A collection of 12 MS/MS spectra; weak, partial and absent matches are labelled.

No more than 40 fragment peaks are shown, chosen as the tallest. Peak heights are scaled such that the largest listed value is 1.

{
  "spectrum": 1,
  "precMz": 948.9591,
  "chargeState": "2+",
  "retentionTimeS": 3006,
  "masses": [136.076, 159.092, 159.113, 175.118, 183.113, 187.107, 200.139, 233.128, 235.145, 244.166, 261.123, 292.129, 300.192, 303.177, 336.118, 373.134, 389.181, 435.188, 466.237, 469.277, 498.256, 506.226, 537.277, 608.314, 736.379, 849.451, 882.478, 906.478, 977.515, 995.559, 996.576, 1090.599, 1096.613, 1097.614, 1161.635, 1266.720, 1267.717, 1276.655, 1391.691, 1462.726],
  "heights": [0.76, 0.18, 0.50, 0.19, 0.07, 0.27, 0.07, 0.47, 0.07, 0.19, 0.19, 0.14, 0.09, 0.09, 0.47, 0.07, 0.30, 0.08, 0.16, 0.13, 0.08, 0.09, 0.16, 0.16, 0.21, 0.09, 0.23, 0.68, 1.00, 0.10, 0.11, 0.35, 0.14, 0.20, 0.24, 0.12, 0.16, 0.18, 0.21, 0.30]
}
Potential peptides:
  GDYVADDAIAGLQAAYQR (99%)
Theoretical neutral mass: 1895.9014 Da
Residues whose order the peaks leave open: G1-Y3
Explained peaks: 136.076 -> imm Y; 175.118 -> y1; 292.129 -> int(YQ); 303.177 -> y2; 336.118 -> b3; 373.134 -> int(ADDA); 435.188 -> b4; 466.237 -> y3; 506.226 -> b5; 537.277 -> y4; 608.314 -> y5; 736.379 -> y6; 849.451 -> y7; 906.478 -> y8; 977.515 -> y9; 1090.599 -> y10; 1161.635 -> y11; 1276.655 -> y12; 1391.691 -> y13; 1462.726 -> y14

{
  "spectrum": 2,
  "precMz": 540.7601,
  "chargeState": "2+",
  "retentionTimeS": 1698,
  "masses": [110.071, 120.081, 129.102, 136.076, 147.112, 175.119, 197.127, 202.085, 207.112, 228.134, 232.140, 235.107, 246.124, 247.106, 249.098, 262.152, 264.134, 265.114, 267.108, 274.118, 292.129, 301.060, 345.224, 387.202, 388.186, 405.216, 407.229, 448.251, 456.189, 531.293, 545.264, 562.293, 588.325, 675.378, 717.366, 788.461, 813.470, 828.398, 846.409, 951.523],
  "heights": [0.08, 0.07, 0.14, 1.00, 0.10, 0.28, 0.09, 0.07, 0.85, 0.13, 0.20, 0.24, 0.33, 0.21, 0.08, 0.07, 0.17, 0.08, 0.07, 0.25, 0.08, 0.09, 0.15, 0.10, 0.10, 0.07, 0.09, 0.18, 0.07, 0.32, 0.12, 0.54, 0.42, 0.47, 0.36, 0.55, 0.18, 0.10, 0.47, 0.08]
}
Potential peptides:
  AYEEGWIGR (99%)
Theoretical neutral mass: 1079.5036 Da
Residues whose order the peaks leave open: A1-Y2, G5-W6
Explained peaks: 136.076 -> imm Y; 175.119 -> y1; 207.112 -> a2; 232.140 -> y2; 235.107 -> b2; 345.224 -> y3; 588.325 -> y5; 717.366 -> y6; 828.398 -> y7-H2O; 846.409 -> y7

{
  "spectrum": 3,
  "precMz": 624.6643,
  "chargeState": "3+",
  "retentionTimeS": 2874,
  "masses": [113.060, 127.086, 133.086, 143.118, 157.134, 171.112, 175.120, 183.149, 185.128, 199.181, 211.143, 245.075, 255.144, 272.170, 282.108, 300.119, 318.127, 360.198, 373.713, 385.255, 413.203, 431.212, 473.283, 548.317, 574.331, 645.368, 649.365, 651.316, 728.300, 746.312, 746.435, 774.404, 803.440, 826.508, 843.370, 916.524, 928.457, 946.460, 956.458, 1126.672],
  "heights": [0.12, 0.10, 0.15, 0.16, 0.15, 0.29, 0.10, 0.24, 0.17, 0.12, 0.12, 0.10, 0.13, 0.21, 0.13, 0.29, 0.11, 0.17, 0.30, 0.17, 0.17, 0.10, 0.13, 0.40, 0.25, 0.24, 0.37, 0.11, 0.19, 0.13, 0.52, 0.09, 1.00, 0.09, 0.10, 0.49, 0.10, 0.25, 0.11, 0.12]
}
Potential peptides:
  VATTDEEPILGPTYLPR (99%)
Theoretical neutral mass: 1870.9676 Da
Residues whose order the peaks leave open: V1-A2, T3-E7
Explained peaks: 143.118 -> a2; 171.112 -> b2; 175.120 -> y1; 183.149 -> int(PI-CO); 211.143 -> int(PI); 245.075 -> int(DE); 255.144 -> y2-NH3; 272.170 -> y2; 300.119 -> int(TTD-H2O); 318.127 -> int(TTD); 373.713 -> y6++; 385.255 -> y3; 548.317 -> y4; 649.365 -> y5; 728.300 -> b7-H2O; 746.312 -> b7; 803.440 -> y7; 843.370 -> b8; 916.524 -> y8; 928.457 -> a9; 956.458 -> b9

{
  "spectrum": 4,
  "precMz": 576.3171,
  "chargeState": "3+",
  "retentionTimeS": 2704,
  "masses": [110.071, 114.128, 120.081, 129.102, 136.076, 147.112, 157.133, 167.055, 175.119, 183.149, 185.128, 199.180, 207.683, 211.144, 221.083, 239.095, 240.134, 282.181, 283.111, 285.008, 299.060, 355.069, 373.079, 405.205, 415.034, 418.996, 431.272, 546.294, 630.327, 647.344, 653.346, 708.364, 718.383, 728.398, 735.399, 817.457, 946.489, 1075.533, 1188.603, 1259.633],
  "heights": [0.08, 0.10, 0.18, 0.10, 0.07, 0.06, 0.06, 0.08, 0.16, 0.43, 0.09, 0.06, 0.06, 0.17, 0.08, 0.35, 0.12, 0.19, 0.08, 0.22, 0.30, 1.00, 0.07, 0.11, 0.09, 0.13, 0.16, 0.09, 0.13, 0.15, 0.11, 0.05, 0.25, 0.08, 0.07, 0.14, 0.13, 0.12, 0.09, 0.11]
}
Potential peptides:
  GSLPIALEEVATDGAKR (99%)
Theoretical neutral mass: 1725.9261 Da
Residues whose order the peaks leave open: G1-L3, P4-I5, G14-K16
Explained peaks: 175.119 -> y1; 240.134 -> b3-H2O; 282.181 -> int(PIA); 431.272 -> y4; 546.294 -> y5; 630.327 -> y12++; 647.344 -> y6; 653.346 -> int(PIALEE); 718.383 -> y7; 735.399 -> y14++; 817.457 -> y8; 946.489 -> y9; 1075.533 -> y10; 1188.603 -> y11

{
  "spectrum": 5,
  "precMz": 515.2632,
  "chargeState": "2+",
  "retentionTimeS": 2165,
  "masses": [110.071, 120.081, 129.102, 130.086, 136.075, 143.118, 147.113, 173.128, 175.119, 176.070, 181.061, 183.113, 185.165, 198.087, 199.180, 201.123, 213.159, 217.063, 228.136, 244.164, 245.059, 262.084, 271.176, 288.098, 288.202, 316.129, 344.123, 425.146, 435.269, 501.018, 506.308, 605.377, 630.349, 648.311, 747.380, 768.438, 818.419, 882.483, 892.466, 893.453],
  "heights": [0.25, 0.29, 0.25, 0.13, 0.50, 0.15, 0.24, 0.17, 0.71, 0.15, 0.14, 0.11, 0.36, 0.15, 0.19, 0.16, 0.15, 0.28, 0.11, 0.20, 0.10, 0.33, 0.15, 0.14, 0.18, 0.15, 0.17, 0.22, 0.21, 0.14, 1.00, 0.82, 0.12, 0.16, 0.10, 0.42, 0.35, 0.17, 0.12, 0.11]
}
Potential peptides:
  M(ox)NYVAFIR (99%)
Theoretical neutral mass: 1028.5113 Da
Residues whose order the peaks leave open: none
Explained peaks: 120.081 -> imm F; 136.075 -> imm Y; 175.119 -> y1; 198.087 -> b2-CH4SO; 245.059 -> b2-NH3; 262.084 -> b2; 271.176 -> y2-NH3; 288.202 -> y2; 425.146 -> b3; 435.269 -> y3; 506.308 -> y4; 605.377 -> y5; 768.438 -> y6; 882.483 -> y7

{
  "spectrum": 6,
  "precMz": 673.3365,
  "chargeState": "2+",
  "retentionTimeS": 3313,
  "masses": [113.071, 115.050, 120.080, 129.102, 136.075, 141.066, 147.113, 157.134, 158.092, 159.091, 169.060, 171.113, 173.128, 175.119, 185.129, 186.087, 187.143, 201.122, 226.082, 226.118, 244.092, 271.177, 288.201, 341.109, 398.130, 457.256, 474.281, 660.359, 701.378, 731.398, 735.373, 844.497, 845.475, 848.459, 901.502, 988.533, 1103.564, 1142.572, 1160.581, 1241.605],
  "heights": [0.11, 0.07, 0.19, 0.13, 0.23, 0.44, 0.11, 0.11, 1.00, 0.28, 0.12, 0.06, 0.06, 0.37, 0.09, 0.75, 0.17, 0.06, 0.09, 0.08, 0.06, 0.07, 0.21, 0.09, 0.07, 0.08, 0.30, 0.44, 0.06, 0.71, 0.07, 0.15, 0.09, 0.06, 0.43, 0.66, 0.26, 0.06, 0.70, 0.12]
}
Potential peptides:
  NAGDSGLAWWLR (99%)
Theoretical neutral mass: 1344.6575 Da
Residues whose order the peaks leave open: N1-A2, G6-L7
Explained peaks: 157.134 -> int(LA-CO); 158.092 -> a2; 159.091 -> imm W; 169.060 -> b2-NH3; 171.113 -> int(GL); 175.119 -> y1; 185.129 -> int(LA); 186.087 -> b2; 226.082 -> b3-NH3; 244.092 -> int(AGD); 271.177 -> y2-NH3; 288.201 -> y2; 341.109 -> b4-NH3; 457.256 -> y3-NH3; 474.281 -> y3; 660.359 -> y4; 731.398 -> y5; 901.502 -> y7; 988.533 -> y8; 1103.564 -> y9; 1142.572 -> y10-H2O; 1160.581 -> y10

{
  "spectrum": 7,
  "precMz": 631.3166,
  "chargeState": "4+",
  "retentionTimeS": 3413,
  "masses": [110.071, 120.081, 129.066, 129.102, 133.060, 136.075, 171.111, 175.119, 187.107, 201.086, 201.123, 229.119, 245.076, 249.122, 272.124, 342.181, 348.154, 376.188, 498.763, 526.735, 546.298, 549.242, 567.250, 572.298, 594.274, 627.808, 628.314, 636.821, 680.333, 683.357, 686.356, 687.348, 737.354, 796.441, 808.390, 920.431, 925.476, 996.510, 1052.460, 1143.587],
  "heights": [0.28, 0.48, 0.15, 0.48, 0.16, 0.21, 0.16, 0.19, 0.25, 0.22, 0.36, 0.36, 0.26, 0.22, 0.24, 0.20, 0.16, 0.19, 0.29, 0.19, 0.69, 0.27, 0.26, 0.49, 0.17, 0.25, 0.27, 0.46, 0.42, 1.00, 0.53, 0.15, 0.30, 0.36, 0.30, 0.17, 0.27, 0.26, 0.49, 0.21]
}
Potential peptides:
  GGDHSILGAEDVVEFAELHGLNSR (90%)
Theoretical neutral mass: 2521.2197 Da
Residues whose order the peaks leave open: G1-I6, E10-D11, G20-L21, N22-S23
Explained peaks: 110.071 -> imm H; 120.081 -> imm F; 129.066 -> int(GA); 171.111 -> int(LG); 175.119 -> y1; 201.086 -> int(AE); 201.123 -> int(SI); 229.119 -> int(VE); 245.076 -> int(ED); 342.181 -> y6++; 348.154 -> int(EFA); 376.188 -> y3; 498.763 -> y9++; 526.735 -> b11++; 546.298 -> y5; 549.242 -> b6-H2O; 567.250 -> b6; 572.298 -> y10++; 627.808 -> y11-H2O++; 628.314 -> y11-NH3++; 636.821 -> y11++; 680.333 -> b7; 683.357 -> y6; 686.356 -> y12++; 737.354 -> b8; 796.441 -> y7; 808.390 -> b9; 920.431 -> b18++; 925.476 -> y8; 996.510 -> y9; 1052.460 -> b11; 1143.587 -> y10

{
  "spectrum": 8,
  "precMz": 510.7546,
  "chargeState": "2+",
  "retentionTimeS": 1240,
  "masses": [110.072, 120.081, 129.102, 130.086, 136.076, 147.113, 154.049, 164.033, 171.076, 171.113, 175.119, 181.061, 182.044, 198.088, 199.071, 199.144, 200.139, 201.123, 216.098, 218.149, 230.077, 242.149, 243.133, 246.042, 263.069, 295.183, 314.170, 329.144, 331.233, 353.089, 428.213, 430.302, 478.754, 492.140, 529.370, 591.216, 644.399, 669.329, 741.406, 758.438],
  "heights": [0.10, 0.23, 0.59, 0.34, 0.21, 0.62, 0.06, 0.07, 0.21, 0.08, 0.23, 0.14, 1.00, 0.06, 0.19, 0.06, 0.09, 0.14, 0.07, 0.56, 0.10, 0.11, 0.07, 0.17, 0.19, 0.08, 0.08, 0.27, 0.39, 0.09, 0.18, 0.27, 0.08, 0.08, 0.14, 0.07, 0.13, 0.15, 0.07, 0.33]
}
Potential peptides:
  DM(ox)NDVVLAK (99%)
Theoretical neutral mass: 1019.4957 Da
Residues whose order the peaks leave open: D1-M2
Explained peaks: 129.102 -> y1-H2O; 130.086 -> y1-NH3; 147.113 -> y1; 199.071 -> b2-CH4SO; 199.144 -> int(VV); 200.139 -> y2-H2O; 201.123 -> y2-NH3; 218.149 -> y2; 230.077 -> int(ND); 263.069 -> b2; 314.170 -> int(DVV); 329.144 -> int(NDV); 331.233 -> y3; 428.213 -> int(NDVV); 430.302 -> y4; 478.754 -> p-CH4SO++; 492.140 -> b4; 529.370 -> y5; 644.399 -> y6; 758.438 -> y7

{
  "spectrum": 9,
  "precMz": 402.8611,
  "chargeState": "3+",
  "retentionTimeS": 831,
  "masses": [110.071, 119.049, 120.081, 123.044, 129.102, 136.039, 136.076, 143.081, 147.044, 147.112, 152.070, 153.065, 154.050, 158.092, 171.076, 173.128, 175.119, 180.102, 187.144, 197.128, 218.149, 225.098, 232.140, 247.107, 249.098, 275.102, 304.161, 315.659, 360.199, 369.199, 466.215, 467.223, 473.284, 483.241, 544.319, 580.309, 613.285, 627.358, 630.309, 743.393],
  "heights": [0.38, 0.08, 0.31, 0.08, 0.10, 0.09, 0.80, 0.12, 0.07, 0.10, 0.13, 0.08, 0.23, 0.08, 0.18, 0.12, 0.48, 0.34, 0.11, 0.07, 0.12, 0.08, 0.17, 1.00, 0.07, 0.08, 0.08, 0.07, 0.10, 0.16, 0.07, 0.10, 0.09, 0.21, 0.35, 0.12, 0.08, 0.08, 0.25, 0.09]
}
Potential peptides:
  SM(ox)QTLFNHGR (99%)
Theoretical neutral mass: 1205.5611 Da
Residues whose order the peaks leave open: S1-T4
Explained peaks: 110.071 -> imm H; 120.081 -> imm F; 158.092 -> y1-NH3; 171.076 -> b2-CH4SO; 175.119 -> y1; 232.140 -> y2; 315.659 -> y5++; 369.199 -> y3; 466.215 -> y4-NH3; 483.241 -> y4; 613.285 -> y5-NH3; 630.309 -> y5; 743.393 -> y6

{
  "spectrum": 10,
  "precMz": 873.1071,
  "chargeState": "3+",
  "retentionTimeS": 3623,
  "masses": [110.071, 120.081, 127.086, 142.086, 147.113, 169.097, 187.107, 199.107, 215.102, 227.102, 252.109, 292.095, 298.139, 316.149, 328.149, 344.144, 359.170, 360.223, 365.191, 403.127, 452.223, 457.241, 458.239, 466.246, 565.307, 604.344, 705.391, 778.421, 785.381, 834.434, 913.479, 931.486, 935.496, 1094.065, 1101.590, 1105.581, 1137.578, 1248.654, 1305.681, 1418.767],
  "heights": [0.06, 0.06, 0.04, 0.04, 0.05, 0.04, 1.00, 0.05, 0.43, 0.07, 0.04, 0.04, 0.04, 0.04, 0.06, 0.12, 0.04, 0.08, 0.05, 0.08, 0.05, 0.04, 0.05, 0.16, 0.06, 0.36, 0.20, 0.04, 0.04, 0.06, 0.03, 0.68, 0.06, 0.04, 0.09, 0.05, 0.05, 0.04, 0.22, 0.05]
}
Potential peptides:
  DVESGM(ox)LSINHIGFGLPETPFGGVK (99%)
Theoretical neutral mass: 2616.2894 Da
Residues whose order the peaks leave open: D1-V2, G5-L7, S8-N10, G15-L16, P20-F21, G22-V24
Explained peaks: 110.071 -> imm H; 120.081 -> imm F; 147.113 -> y1; 187.107 -> a2; 199.107 -> int(TP); 215.102 -> b2; 227.102 -> int(PE); 252.109 -> int(NH); 292.095 -> int(SGM(ox)); 316.149 -> a3; 328.149 -> int(PET); 344.144 -> b3; 359.170 -> int(PFGG); 360.223 -> y4; 365.191 -> int(INH); 452.223 -> int(SINH); 457.241 -> y9-H2O++; 458.239 -> int(PFGGV); 466.246 -> y9++; 604.344 -> y6; 705.391 -> y7; 778.421 -> y15++; 834.434 -> y8; 913.479 -> y9-H2O; 931.486 -> y9; 935.496 -> y18++; 1094.065 -> y21++; 1101.590 -> y11; 1105.581 -> y22-CH4SO++; 1137.578 -> y22++; 1248.654 -> y12; 1305.681 -> y13; 1418.767 -> y14

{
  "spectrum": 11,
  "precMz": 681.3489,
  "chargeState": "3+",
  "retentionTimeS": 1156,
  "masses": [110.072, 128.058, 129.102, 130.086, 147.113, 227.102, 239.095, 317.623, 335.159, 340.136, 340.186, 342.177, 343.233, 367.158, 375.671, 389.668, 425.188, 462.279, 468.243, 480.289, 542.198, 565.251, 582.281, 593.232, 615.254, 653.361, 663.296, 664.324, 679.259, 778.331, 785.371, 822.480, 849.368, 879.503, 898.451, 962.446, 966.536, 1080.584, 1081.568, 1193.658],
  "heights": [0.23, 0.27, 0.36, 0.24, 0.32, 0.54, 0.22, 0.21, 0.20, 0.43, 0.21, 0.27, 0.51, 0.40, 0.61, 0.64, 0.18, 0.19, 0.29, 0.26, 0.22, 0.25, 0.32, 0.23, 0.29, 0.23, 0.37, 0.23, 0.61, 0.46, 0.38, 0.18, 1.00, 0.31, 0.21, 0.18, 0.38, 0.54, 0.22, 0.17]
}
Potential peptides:
  RNM(ox)M(ox)NVALNSGTLQHPVK (99%)
Theoretical neutral mass: 2041.0197 Da
Residues whose order the peaks leave open: R1-N5, T12-Q14, P16-V17
Explained peaks: 110.072 -> imm H; 129.102 -> y1-H2O; 130.086 -> y1-NH3; 147.113 -> y1; 340.136 -> b5++; 343.233 -> y3; 389.668 -> b6++; 425.188 -> b7++; 462.279 -> y4-H2O; 480.289 -> y4; 679.259 -> b5; 778.331 -> b6; 785.371 -> b7-CH4SO; 822.480 -> y7; 849.368 -> b7; 879.503 -> y8; 898.451 -> b8-CH4SO; 962.446 -> b8; 966.536 -> y9; 1080.584 -> y10; 1193.658 -> y11

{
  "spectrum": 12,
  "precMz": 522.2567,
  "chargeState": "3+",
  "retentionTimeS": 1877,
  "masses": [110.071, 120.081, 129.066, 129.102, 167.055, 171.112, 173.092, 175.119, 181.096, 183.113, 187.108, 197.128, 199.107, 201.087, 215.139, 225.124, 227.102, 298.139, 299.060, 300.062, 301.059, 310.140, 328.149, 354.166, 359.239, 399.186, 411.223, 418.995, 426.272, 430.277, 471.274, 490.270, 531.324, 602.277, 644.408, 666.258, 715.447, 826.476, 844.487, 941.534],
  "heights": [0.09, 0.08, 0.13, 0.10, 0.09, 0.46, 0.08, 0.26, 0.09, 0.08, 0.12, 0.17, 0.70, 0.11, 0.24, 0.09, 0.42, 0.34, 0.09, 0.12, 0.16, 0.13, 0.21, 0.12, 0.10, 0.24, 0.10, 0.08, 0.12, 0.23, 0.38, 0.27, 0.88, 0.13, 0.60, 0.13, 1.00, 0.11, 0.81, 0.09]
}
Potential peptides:
  GALDVGATTINEEM(ox)K (60%)
Explained peaks: 129.066 -> b2; 129.102 -> y1-H2O; 602.277 -> y5-CH4SO

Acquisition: Enzyme used for proteolysis: trypsin. Acquisition details: instrument Q Exactive, fragmentation HCD.